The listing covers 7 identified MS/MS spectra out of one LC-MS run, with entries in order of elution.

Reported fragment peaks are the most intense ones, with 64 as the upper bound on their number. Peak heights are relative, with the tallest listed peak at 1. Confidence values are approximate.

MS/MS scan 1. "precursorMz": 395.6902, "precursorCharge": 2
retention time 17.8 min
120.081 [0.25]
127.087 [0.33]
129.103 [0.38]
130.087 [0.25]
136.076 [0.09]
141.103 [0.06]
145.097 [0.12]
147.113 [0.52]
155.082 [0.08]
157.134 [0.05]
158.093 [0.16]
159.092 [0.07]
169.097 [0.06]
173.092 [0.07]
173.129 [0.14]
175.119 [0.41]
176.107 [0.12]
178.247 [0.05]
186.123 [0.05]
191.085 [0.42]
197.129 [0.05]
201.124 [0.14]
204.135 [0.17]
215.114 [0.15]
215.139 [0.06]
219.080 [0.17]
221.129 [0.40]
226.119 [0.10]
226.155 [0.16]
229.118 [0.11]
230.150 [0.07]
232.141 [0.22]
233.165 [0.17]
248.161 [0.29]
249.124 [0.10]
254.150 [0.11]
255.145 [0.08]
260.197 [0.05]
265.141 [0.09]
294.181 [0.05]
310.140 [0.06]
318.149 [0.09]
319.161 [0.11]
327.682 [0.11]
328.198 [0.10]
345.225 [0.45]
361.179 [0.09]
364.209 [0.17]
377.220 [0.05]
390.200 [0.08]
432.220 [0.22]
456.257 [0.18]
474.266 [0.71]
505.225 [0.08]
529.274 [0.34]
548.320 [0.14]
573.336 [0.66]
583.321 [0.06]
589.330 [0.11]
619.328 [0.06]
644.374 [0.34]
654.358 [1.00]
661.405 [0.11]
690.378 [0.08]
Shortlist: {"VWDADGK": "90%"}
Share of listed intensity explained: 14%
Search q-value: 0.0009
Precursor neutral mass: 789.366 Da
Ions assigned:
129.103	y1-H2O
130.087	y1-NH3
147.113	y1
159.092	Imm-W
186.123	y2-H2O
204.135	y2
319.161	y3
390.200	y4
505.225	y5
Probably co-isolated: M(+15.99)AVELGR, charge 2, m/z 396.21; its peaks: y1 175.119, b2 219.080, y2 232.141, b3 318.149, y3 345.225, y4 474.266, y5 573.336, y6 644.374

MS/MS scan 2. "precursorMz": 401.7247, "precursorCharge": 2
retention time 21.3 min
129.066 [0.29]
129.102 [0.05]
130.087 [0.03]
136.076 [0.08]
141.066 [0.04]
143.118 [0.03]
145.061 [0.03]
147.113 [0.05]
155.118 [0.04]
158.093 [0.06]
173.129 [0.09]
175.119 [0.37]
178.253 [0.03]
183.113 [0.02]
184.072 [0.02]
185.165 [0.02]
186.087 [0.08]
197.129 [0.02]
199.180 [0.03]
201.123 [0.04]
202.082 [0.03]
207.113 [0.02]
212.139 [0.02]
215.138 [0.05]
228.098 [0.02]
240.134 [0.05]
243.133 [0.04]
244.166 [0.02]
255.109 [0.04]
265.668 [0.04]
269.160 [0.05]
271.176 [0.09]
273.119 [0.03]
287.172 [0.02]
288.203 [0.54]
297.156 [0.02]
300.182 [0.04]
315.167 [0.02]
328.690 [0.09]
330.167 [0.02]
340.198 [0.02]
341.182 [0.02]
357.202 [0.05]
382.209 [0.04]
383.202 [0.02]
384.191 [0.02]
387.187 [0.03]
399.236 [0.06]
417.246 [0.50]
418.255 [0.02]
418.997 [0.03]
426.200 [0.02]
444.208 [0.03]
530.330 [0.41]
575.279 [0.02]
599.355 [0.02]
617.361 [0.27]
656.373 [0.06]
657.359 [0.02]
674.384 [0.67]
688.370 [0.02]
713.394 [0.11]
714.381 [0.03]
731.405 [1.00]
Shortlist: {"AGGSLEIR": "99%"}
Share of listed intensity explained: 85%
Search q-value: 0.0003
Precursor neutral mass: 801.435 Da
Ions assigned:
129.066	b2
145.061	internal GS
158.093	a3
173.129	internal SL-CO
175.119	y1
183.113	internal SL-H2O
184.072	internal GGS-H2O
186.087	b3
201.123	internal SL
202.082	internal GGS
215.138	internal LE-CO
243.133	internal LE
255.109	b4-H2O
265.668	y4^2
271.176	y2-NH3
273.119	b4
288.203	y2
300.182	y5-H2O^2
315.167	internal GGSL
328.690	y6-H2O^2
330.167	internal SLE
357.202	y7-H2O^2
387.187	internal GSLE
399.236	y3-H2O
417.246	y3
530.330	y4
599.355	y5-H2O
617.361	y5
656.373	y6-H2O
657.359	y6-NH3
674.384	y6
713.394	y7-H2O
714.381	y7-NH3
731.405	y7

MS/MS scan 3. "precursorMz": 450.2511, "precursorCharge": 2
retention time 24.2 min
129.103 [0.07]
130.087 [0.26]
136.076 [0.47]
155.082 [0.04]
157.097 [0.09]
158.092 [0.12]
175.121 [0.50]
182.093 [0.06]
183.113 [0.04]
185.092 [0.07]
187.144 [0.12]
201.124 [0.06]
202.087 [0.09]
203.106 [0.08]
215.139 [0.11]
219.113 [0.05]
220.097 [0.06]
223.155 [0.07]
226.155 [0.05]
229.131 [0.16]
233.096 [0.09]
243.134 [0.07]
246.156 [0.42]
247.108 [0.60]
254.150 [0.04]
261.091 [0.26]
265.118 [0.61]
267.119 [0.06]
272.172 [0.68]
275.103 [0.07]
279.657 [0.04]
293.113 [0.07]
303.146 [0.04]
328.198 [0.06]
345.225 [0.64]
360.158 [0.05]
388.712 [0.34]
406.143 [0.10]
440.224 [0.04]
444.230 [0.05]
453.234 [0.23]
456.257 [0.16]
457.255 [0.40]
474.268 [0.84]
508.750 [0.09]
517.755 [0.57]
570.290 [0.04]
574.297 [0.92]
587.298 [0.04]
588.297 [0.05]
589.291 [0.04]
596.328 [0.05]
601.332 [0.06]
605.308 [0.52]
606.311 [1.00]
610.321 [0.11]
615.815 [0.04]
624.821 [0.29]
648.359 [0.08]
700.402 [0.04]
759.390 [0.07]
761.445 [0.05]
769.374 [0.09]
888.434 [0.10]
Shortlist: {"QAVTLDPR": "90%"}
Share of listed intensity explained: 12%
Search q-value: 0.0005
Precursor neutral mass: 898.488 Da
Ions assigned:
158.092	y1-NH3
175.121	y1
182.093	b2-H2O
272.172	y2
601.332	y5
610.321	b6-H2O
700.402	y6

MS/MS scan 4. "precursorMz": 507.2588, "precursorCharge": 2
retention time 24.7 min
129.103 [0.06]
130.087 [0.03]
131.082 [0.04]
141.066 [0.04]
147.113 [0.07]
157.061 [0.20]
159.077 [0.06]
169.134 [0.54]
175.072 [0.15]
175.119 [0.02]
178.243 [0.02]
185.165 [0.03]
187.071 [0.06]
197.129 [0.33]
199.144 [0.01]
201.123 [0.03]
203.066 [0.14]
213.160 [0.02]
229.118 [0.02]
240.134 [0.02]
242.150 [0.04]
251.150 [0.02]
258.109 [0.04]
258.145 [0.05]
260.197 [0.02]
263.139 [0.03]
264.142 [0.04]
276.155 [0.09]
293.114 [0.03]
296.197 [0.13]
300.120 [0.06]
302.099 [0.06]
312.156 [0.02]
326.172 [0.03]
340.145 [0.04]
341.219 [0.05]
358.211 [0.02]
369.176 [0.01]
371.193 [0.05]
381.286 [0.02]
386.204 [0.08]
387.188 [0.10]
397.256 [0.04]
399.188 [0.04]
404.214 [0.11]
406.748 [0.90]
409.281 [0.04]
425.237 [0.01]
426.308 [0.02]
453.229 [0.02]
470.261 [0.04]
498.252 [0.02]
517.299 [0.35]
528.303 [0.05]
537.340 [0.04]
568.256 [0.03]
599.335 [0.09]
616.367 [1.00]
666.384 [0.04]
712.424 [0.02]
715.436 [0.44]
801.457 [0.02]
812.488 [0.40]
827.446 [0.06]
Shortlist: {"GEDLAMHIK": "90%"}
Share of listed intensity explained: 9%
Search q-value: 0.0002
Precursor neutral mass: 1012.503 Da
Ions assigned:
129.103	y1-H2O
130.087	y1-NH3
147.113	y1
159.077	a2
187.071	b2
260.197	y2
302.099	b3
397.256	y3
498.252	prec-H2O^2
528.303	y4
599.335	y5
712.424	y6
827.446	y7
Probably co-isolated: SDPVVLQEK, charge 2, m/z 507.78; its peaks: b2 203.066, y2 276.155, b3 300.120, b4 399.188, y3 404.214, y4 517.299, y5 616.367, y6 715.436, y7 812.488

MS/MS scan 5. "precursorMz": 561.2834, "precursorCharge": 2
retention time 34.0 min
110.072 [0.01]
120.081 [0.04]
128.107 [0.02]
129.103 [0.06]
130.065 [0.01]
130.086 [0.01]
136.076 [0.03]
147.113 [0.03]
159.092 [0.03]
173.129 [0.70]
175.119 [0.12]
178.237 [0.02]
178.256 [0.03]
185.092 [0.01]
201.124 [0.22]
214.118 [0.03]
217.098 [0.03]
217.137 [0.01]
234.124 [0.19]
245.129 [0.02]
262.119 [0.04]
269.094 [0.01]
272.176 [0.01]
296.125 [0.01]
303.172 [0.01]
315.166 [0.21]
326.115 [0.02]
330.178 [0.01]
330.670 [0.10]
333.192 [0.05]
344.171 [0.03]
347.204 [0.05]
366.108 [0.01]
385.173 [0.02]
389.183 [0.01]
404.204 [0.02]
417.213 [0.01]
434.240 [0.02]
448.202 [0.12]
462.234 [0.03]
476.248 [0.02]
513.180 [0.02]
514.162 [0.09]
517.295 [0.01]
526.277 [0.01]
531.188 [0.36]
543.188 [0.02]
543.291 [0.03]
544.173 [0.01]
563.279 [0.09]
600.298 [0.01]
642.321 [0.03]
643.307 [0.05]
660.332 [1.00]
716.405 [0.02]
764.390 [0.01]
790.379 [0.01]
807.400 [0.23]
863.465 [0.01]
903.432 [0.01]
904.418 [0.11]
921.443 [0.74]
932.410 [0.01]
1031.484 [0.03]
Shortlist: {"TVNFPSEATR": "99%"}
Share of listed intensity explained: 77%
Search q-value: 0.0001
Precursor neutral mass: 1120.552 Da
Ions assigned:
120.081	Imm-F
173.129	a2
175.119	y1
185.092	internal PS
201.124	b2
214.118	internal VN
234.124	internal NF-CO
245.129	internal FP
262.119	internal NF
315.166	b3
330.178	y3-NH3
330.670	y6^2
347.204	y3
385.173	internal PSEA
404.204	y7^2
434.240	a4
462.234	b4
476.248	y4
563.279	y5
642.321	y6-H2O
643.307	y6-NH3
660.332	y6
790.379	y7-NH3
807.400	y7
903.432	y8-H2O
904.418	y8-NH3
921.443	y8

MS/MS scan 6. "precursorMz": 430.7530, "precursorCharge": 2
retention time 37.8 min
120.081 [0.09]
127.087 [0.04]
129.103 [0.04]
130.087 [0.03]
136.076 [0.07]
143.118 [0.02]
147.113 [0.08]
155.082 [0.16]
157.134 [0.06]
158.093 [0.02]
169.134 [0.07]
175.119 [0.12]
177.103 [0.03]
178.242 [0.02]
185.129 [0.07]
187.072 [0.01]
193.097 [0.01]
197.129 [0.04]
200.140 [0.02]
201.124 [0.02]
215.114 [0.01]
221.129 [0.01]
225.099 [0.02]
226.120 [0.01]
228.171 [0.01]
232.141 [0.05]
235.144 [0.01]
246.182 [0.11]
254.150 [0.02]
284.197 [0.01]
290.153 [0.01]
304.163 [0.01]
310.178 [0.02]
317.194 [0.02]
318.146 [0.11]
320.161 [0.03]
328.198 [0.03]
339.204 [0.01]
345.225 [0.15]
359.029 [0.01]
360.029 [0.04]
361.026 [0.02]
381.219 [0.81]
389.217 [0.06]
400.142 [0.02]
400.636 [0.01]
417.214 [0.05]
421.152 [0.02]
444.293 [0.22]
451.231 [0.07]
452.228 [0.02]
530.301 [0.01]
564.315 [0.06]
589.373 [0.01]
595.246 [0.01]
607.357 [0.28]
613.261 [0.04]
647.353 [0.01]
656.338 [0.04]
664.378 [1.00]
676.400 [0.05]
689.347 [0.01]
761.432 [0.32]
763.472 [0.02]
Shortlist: {"VPGYVLGR": "99%"}
Share of listed intensity explained: 75%
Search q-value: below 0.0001
Precursor neutral mass: 859.491 Da
Ions assigned:
127.087	internal PG-CO
136.076	Imm-Y
155.082	internal PG
158.093	y1-NH3
169.134	a2
175.119	y1
197.129	b2
215.114	y2-NH3
232.141	y2
254.150	b3
318.146	internal PGY
320.161	internal GYV
328.198	y3-NH3
345.225	y3
381.219	y7^2
389.217	a4
417.214	b4
444.293	y4
530.301	internal PGYVL
607.357	y5
647.353	y6-NH3
664.378	y6
761.432	y7

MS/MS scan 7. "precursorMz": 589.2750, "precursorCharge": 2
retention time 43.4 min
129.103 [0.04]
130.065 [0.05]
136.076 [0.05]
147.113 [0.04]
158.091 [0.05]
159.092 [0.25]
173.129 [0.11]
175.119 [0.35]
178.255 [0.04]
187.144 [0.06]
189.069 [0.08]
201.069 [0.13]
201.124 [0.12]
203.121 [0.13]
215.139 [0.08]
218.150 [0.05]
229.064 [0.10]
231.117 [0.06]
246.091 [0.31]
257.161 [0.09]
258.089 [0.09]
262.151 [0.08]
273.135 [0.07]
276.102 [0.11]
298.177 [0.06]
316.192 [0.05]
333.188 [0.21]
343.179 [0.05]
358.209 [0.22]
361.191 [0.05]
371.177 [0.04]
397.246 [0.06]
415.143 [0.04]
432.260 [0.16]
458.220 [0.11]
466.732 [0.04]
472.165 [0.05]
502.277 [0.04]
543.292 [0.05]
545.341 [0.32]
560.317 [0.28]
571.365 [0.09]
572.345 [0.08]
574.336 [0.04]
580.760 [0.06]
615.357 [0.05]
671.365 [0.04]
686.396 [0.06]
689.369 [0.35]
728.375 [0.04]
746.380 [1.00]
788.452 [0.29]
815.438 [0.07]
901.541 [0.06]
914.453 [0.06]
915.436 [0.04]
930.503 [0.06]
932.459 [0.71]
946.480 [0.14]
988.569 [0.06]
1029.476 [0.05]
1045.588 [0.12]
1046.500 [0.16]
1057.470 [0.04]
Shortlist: {"MNWGEQVASR": "99%"}
Share of listed intensity explained: 52%
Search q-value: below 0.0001
Source protein: Hydroxyethylthiazole kinase (thiM, Q2RGX6)
Taxon: Moorella thermoacetica
Precursor neutral mass: 1176.535 Da
Ions assigned:
158.091	y1-NH3
159.092	Imm-W
175.119	y1
229.064	b2-NH3
246.091	b2
262.151	y2
333.188	y3
415.143	b3-NH3
432.260	y4
458.220	y8-NH3^2
466.732	y8^2
472.165	b4-NH3
543.292	y5-NH3
560.317	y5
580.760	prec-NH3^2
728.375	y7-H2O
746.380	y7
914.453	y8-H2O
915.436	y8-NH3
932.459	y8
1029.476	y9-NH3
1046.500	y9
Probably co-isolated: MGSIVEQTIAK, charge 2, m/z 588.82; its peaks: y1 147.113, b2 189.069, y2 218.150, b3 276.102, y7 788.452, y8 901.541, y9 988.569, y10 1045.588

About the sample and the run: In terms of species, the sample is from Moorella thermoacetica ATCC 39073. Protease used: trypsin. Instrument = Orbitrap Fusion Lumos; fragmentation = HCD.